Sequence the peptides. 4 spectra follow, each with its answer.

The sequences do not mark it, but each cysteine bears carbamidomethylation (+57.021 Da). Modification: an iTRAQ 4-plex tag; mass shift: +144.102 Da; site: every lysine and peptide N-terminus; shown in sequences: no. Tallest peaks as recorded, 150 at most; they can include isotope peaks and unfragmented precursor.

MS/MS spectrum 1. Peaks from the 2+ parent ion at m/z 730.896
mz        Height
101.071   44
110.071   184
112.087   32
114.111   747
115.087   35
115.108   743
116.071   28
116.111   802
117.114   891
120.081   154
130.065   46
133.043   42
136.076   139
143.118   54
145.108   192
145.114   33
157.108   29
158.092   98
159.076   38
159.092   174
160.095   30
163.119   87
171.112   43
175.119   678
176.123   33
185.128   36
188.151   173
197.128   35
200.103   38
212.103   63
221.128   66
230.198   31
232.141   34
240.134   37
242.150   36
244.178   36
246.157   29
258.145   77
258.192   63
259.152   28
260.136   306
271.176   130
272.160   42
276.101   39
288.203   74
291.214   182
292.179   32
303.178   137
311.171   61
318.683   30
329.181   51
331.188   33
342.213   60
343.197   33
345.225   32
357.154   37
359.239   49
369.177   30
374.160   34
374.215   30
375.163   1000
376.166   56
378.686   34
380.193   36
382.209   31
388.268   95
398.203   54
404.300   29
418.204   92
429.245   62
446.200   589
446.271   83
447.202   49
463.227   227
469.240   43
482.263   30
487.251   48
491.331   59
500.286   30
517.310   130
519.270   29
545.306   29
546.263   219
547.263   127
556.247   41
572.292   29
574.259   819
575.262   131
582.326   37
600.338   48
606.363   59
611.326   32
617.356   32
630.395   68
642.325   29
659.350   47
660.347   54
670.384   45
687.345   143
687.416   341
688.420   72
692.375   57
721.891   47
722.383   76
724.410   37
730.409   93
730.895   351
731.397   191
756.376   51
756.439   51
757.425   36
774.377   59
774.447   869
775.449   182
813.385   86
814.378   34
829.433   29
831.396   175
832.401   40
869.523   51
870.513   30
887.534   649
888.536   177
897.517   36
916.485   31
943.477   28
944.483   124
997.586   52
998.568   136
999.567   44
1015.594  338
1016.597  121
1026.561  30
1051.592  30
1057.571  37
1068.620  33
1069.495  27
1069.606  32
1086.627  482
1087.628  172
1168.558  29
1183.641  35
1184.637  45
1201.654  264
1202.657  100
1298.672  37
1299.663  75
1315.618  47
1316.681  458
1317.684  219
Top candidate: DDAQLSGLASALR
Match probability: 0.99
Modifications: only the fixed ones
Formula: C58[13C]3H105N18[15N]O22
Cleavages seen: 12 of 12
Protein match: Cell cycle control protein 50B (Tmem30b, Q8BHG3)
Stretches of unproven order: none
Matched peaks: 101.071 immonium Q | 112.087 immonium R-NH3 | 114.111 tag reporter | 115.108 tag reporter | 116.111 tag reporter | 117.114 tag reporter | 143.118 GL-CO internal | 145.108 tag ion | 157.108 y(1)-H2O | 158.092 y(1)-NH3 | 159.076 AS internal | 171.112 GL internal | 175.119 y(1) | 176.123 y(1) isotope | 185.128 LA internal | 200.103 AQ internal | 232.141 a(1) | 240.134 LSG-H2O internal | 242.150 QL internal | 258.145 LSG internal | 260.136 b(1) | 271.176 y(2)-NH3 | 272.160 LAS internal | 288.203 y(2) | 311.171 QLS-H2O internal | 329.181 QLS internal | 342.213 y(3)-NH3 | 343.197 LASA internal | 357.154 b(2)-H2O | 359.239 y(3) | 375.163 b(2) | 376.166 b(2) isotope | 418.204 a(3) | 429.245 y(4)-NH3 | 446.200 b(3) | 446.271 y(4) | 447.202 b(3) isotope | 500.286 y(5)-NH3 | 517.310 y(5) | 546.263 a(4) | 547.263 a(4) isotope | 556.247 b(4)-H2O | 574.259 b(4) | 575.262 b(4) isotope | 630.395 y(6) | 659.350 a(5) | 670.384 y(7)-NH3 | 687.345 b(5) | 687.416 y(7) | 688.420 y(7) isotope | 721.891 p-H2O++ | 722.383 p-NH3++ | 730.895 p++ | 731.397 p++ isotope | 756.439 y(8)-H2O | 757.425 y(8)-NH3 | 774.377 b(6) | 774.447 y(8) | 775.449 y(8) isotope | 813.385 b(7)-H2O | 814.378 b(7)-NH3 | 831.396 b(7) | 832.401 b(7) isotope | 869.523 y(9)-H2O | 870.513 y(9)-NH3 | 887.534 y(9) | 888.536 y(9) isotope | 916.485 a(8) | 944.483 b(8) | 997.586 y(10)-H2O | 998.568 y(10)-NH3 | 999.567 y(10)-NH3 isotope | 1015.594 y(10) | 1016.597 y(10) isotope | 1068.620 y(11)-H2O | 1069.606 y(11)-NH3 | 1086.627 y(11) | 1087.628 y(11) isotope | 1183.641 y(12)-H2O | 1184.637 y(12)-NH3 | 1201.654 y(12) | 1202.657 y(12) isotope

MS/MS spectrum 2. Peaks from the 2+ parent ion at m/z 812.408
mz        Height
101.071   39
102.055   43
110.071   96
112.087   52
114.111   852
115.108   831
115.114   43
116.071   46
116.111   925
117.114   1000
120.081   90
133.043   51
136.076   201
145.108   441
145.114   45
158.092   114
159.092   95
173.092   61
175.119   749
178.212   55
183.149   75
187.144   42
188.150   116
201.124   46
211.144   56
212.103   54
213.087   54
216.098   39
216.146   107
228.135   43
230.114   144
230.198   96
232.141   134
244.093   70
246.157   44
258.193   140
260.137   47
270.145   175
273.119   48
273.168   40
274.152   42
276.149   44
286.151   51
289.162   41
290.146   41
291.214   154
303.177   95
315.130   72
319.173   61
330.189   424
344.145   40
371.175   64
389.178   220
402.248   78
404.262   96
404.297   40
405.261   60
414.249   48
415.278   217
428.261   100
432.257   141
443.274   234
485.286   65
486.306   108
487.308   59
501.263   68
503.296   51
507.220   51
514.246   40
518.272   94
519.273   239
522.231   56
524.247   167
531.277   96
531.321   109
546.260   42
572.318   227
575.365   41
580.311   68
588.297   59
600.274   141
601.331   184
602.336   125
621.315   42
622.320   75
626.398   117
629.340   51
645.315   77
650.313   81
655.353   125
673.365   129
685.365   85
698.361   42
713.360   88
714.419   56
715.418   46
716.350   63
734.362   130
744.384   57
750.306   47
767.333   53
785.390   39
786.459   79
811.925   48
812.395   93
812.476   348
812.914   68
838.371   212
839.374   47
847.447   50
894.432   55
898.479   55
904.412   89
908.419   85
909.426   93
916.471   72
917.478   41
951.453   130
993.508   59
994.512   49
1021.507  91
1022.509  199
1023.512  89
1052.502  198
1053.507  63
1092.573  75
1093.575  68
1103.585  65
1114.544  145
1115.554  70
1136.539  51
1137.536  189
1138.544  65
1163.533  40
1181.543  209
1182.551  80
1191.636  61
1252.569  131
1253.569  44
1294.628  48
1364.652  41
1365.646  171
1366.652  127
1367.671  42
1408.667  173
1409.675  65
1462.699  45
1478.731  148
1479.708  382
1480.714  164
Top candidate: AGGIETIANEFSDR
Match probability: 0.99
Modifications: only the fixed ones
Formula: C66[13C]3H110N19[15N]O25
Cleavages seen: 11 of 13
Protein match: Heat shock protein 105 kDa (Hsph1, Q61699)
Stretches of unproven order: N9-E10, F11-S12
Matched peaks: 102.055 immonium E | 112.087 immonium R-NH3 | 114.111 tag reporter | 115.108 tag reporter | 115.114 tag reporter | 116.111 tag reporter | 117.114 tag reporter | 120.081 immonium F | 145.108 tag ion | 158.092 y(1)-NH3 | 175.119 y(1) | 188.150 a(1) | 216.146 b(1) | 228.135 GGI internal | 273.119 y(2)-NH3 | 273.168 b(2) | 290.146 y(2) | 315.130 ANE internal | 330.189 b(3) | 415.278 a(4) | 443.274 b(4) | 507.220 y(4)-NH3 | 524.247 y(4) | 572.318 b(5) | 655.353 b(6)-H2O | 673.365 b(6) | 750.306 y(6)-NH3 | 767.333 y(6) | 838.371 y(7) | 839.374 y(7) isotope | 951.453 y(8) | 1052.502 y(9) | 1053.507 y(9) isotope | 1163.533 y(10)-H2O | 1181.543 y(10) | 1182.551 y(10) isotope | 1294.628 y(11) | 1408.667 y(13) | 1409.675 y(13) isotope

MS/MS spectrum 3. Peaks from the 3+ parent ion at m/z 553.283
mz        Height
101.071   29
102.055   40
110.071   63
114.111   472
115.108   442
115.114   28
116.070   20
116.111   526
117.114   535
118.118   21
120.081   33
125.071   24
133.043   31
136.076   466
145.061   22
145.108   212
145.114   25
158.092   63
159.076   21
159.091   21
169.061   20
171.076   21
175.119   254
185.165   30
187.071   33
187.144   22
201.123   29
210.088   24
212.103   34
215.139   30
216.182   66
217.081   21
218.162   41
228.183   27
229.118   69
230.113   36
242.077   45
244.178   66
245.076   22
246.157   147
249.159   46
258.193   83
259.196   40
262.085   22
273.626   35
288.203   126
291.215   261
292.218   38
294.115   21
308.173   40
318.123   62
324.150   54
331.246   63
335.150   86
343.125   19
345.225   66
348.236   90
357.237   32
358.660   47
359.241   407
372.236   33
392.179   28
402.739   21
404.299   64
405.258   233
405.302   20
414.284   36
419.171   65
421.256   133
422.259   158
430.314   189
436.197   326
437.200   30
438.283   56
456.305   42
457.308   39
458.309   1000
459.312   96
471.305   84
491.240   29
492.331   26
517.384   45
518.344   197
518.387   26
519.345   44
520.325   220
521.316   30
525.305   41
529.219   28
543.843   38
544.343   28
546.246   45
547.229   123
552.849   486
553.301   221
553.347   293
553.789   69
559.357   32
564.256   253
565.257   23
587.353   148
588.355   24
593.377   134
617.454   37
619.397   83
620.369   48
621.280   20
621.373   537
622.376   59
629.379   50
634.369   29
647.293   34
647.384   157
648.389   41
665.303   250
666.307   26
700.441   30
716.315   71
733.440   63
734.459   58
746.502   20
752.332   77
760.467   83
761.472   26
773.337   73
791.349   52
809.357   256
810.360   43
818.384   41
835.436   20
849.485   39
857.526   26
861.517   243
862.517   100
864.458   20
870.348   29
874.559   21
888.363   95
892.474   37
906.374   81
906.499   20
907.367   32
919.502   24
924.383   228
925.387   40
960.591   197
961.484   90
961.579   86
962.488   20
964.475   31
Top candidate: TIVYLDGSTQTCR
Match probability: 0.99
Modifications: only the fixed ones
Formula: C67[13C]3H116N19[15N]O24S
Cleavages seen: 12 of 12
Stretches of unproven order: none
Matched peaks: 101.071 immonium Q | 114.111 tag reporter | 115.108 tag reporter | 115.114 tag reporter | 116.111 tag reporter | 117.114 tag reporter | 118.118 tag reporter isotope | 133.043 immonium C(cam) | 136.076 immonium Y | 145.061 GS internal | 145.108 tag ion | 158.092 y(1)-NH3 | 175.119 y(1) | 201.123 LD-CO internal | 210.088 y(3)-NH3++ | 212.103 TQ-H2O internal | 218.162 a(1) | 229.118 LD internal | 230.113 TQ internal | 246.157 b(1) | 262.085 TC internal | 273.626 y(4)-H2O++ | 318.123 y(2)-NH3 | 324.150 y(5)-H2O++ | 331.246 a(2) | 335.150 y(2) | 359.241 b(2) | 392.179 YLD internal | 419.171 y(3)-NH3 | 430.314 a(3) | 436.197 y(3) | 437.200 y(3) isotope | 458.309 b(3) | 459.312 b(3) isotope | 546.246 y(4)-H2O | 547.229 y(4)-NH3 | 564.256 y(4) | 565.257 y(4) isotope | 593.377 a(4) | 621.373 b(4) | 622.376 b(4) isotope | 647.293 y(5)-H2O | 665.303 y(5) | 666.307 y(5) isotope | 734.459 b(5) | 752.332 y(6) | 791.349 y(7)-H2O | 809.357 y(7) | 810.360 y(7) isotope | 849.485 b(6) | 906.374 y(8)-H2O | 906.499 b(7) | 924.383 y(8) | 925.387 y(8) isotope

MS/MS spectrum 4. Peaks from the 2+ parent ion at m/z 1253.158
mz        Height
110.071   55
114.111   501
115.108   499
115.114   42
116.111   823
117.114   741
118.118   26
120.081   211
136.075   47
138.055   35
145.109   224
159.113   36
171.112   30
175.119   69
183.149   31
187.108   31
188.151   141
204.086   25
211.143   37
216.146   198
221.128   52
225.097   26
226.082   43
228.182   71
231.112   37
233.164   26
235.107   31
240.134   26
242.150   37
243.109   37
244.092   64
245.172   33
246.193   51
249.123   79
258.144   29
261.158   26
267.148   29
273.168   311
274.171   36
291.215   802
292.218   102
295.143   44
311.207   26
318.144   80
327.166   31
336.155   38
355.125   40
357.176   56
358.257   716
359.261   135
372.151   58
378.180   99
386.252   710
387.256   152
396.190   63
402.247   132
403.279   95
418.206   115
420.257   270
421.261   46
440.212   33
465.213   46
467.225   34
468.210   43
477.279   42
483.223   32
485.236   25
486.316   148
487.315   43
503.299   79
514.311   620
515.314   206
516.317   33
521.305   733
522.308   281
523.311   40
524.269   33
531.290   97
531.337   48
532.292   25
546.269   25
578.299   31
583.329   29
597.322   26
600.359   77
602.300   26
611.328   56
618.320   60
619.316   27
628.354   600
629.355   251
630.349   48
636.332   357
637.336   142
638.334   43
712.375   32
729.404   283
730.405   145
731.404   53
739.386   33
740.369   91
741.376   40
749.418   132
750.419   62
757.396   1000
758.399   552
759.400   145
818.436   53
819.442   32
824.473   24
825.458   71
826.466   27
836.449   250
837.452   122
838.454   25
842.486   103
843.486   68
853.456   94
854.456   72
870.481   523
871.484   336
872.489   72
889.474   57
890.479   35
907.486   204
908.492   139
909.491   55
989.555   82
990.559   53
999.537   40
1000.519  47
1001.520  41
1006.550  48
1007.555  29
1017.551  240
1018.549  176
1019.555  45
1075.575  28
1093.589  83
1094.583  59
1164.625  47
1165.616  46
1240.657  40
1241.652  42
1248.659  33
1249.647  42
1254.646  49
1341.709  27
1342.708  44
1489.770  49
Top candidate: AGLQNELFFTFSVASIDTEK
Match probability: 0.99
Modifications: only the fixed ones
Formula: C109[13C]6H177N25[15N]2O35
Cleavages seen: 19 of 19
Protein match: Zona pellucida-binding protein 1 (Zpbp, Q62522)
Stretches of unproven order: none
Matched peaks: 114.111 tag reporter | 115.108 tag reporter | 115.114 tag reporter | 116.111 tag reporter | 117.114 tag reporter | 118.118 tag reporter isotope | 120.081 immonium F | 145.109 tag ion | 159.113 SV-CO internal | 171.112 GL internal | 187.108 SV internal | 188.151 a(1) | 216.146 b(1) | 221.128 FT-CO internal | 226.082 NE-H2O internal | 231.112 FT-H2O internal | 233.164 LF-CO internal | 235.107 FS internal | 240.134 SVA-H2O internal | 242.150 LQ internal | 243.109 QN internal | 244.092 NE internal | 245.172 a(2) | 249.123 FT internal | 258.144 SVA internal | 261.158 LF internal | 267.148 FF-CO internal | 273.168 b(2) | 274.171 b(2) isotope | 291.215 y(1) | 292.218 y(1) isotope | 295.143 FF internal | 318.144 TFS-H2O internal | 336.155 TFS internal | 357.176 NEL internal | 358.257 a(3) | 359.261 a(3) isotope | 372.151 QNE internal | 378.180 FFT-H2O internal | 386.252 b(3) | 387.256 b(3) isotope | 396.190 FFT internal | 402.247 y(2)-H2O | 420.257 y(2) | 421.261 y(2) isotope | 483.223 FTFS internal | 485.236 LQNE internal | 486.316 a(4) | 487.315 a(4) isotope | 503.299 y(3)-H2O | 514.311 b(4) | 515.314 b(4) isotope | 516.317 b(4) 2nd isotope | 521.305 y(3) | 522.308 y(3) isotope | 523.311 y(3) 2nd isotope | 600.359 a(5) | 611.328 b(5)-NH3 | 618.320 y(4)-H2O | 628.354 b(5) | 629.355 b(5) isotope | 636.332 y(4) | 637.336 y(4) isotope | 638.334 y(4) 2nd isotope | 729.404 a(6) | 730.405 a(6) isotope | 731.404 a(6) 2nd isotope | 739.386 b(6)-H2O | 740.369 b(6)-NH3 | 741.376 b(6)-NH3 isotope | 749.418 y(5) | 750.419 y(5) isotope | 757.396 b(6) | 758.399 b(6) isotope | 759.400 b(6) 2nd isotope | 836.449 y(6) | 837.452 y(6) isotope | 838.454 y(6) 2nd isotope | 842.486 a(7) | 843.486 a(7) isotope | 853.456 b(7)-NH3 | 854.456 b(7)-NH3 isotope | 870.481 b(7) | 871.484 b(7) isotope | 872.489 b(7) 2nd isotope | 889.474 y(7)-H2O | 890.479 y(7)-H2O isotope | 907.486 y(7) | 908.492 y(7) isotope | 909.491 y(7) 2nd isotope | 989.555 a(8) | 990.559 a(8) isotope | 999.537 b(8)-H2O | 1000.519 b(8)-NH3 | 1001.520 b(8)-NH3 isotope | 1006.550 y(8) | 1007.555 y(8) isotope | 1017.551 b(8) | 1018.549 b(8) isotope | 1019.555 b(8) 2nd isotope | 1075.575 y(9)-H2O | 1093.589 y(9) | 1094.583 y(9) isotope | 1164.625 b(9) | 1240.657 y(10) | 1241.652 y(10) isotope | 1341.709 y(11) | 1342.708 y(11) isotope

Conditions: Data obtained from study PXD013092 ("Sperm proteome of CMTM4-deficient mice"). The sample derives from Mus musculus. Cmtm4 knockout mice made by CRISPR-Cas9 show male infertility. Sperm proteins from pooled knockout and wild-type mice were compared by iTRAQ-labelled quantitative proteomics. The sample: material: sperm; itraq mix: Cmtm4 knockout and wild type. Enzymatic digestion was performed using trypsin. Spectrometer: Q Exactive.